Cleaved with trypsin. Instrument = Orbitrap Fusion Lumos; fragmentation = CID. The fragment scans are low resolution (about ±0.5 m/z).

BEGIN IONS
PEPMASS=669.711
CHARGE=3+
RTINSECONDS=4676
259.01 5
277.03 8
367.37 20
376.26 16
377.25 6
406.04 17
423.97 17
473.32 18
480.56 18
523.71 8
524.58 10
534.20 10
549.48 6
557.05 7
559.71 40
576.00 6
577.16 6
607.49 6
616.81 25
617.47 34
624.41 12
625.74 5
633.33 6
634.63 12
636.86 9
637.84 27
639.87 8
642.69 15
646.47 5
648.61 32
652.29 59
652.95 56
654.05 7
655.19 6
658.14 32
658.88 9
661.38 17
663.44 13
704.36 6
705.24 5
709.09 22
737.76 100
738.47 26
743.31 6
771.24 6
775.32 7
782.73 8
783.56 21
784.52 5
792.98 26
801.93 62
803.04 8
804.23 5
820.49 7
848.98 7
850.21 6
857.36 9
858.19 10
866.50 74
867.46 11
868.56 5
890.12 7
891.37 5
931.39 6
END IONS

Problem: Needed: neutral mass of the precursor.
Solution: Multiplying (m/z − 1.00728) by 3 gives a neutral mass of 2006.111 Da.

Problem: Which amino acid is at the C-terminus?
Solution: Lysine, K.

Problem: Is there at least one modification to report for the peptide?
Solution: Yes. The peptide carries the following: oxidation on M1, a TMT 6/10/11-plex tag on K13 and a TMT 6/10/11-plex tag on K14.

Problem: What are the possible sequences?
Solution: M(ox)EEQGLADASLLK(tmt)K(tmt) - 0.99

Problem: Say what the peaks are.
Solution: {"259.01": "b(2)-18", "277.03": "b(2)", "367.37": "y(2)^2", "376.26": "y(1)", "406.04": "b(3)", "423.97": "y(3)^2", "473.32": "y(9)^3", "480.56": "y(4)^2", "534.20": "b(4)", "559.71": "y(6)^2", "616.81": "y(7)^2", "637.84": "b(12)^2", "652.29": "y(8)^2", "704.36": "b(6)", "709.09": "y(9)^2", "737.76": "y(10)^2", "775.32": "b(7)", "801.93": "y(11)^2", "866.50": "y(12)^2"}

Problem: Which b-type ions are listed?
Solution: b2, b3, b4, b6, b7 and b12.